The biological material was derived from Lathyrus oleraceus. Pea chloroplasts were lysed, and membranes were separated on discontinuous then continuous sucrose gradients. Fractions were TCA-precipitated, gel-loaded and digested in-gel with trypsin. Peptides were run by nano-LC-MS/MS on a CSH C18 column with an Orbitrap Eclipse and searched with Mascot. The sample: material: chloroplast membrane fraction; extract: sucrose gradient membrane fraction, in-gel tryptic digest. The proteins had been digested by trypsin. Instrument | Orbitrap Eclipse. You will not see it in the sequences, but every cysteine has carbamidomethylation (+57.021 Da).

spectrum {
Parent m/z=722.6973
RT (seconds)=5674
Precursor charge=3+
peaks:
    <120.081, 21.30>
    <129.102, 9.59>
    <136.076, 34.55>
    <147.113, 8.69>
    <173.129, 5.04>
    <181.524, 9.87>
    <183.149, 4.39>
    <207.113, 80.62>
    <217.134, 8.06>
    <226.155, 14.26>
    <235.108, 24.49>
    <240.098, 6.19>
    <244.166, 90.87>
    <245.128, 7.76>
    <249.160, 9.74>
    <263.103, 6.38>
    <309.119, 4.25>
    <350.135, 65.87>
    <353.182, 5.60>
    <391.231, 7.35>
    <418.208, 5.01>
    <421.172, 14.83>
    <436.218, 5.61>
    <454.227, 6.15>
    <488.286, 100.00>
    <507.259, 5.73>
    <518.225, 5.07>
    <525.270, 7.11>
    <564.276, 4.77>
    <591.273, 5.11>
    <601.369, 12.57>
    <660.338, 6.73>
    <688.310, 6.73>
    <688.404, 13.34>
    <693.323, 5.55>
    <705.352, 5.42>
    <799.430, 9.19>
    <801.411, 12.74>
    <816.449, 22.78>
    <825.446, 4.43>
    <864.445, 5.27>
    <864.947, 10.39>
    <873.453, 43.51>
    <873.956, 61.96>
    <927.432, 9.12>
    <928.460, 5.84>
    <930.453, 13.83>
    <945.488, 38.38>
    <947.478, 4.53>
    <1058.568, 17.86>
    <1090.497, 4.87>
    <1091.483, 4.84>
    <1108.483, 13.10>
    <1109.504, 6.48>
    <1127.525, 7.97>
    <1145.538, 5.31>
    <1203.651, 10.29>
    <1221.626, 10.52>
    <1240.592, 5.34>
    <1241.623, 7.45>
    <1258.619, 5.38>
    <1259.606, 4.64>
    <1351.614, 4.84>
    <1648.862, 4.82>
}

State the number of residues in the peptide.
Residues: 20.

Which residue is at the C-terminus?
Lysine [K].

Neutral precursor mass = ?
Taking the proton mass 1.00728 off the m/z and then multiplying by 3 gives 2165.070 Da.

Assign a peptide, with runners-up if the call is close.
SFDAPPGTTAYIEQSIPFPK
Reliability: very high

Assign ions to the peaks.
y(4)+ (488.286), y(2)+ (244.166), a(2)+ (207.113), b(3)+ (350.135), y(16)++ iso1 (873.956), y(16)++ (873.453), y(8)+ (945.488), imm(Y) (136.076), b(2)+ (235.108), y(7)+ (816.449), imm(F) (120.081), b(4)+ (421.172), y(2)-H2O+ (226.155), y(6)+ (688.404), b(11)+ (1108.483), y(5)+ (601.369), y(16)-NH3++ (864.947), y(10)-H2O+ (1203.651), y(1)-H2O+ (129.102), y(7)-NH3+ (799.430), b(10)-H2O+ (927.432), y(1)+ (147.113), int(PF-CO) (217.134), int(PF) (245.128), y(3)+ (391.231), int(PPGTTA) (525.270), int(FD) (263.103), int(PPGTT) (454.227), int(PPGT) (353.182), y(16)-H2O++ (864.445), int(PGTTAY) (591.273), b(5)+ (518.225), b(11)-H2O+ (1090.497), y(15)+ (1648.862)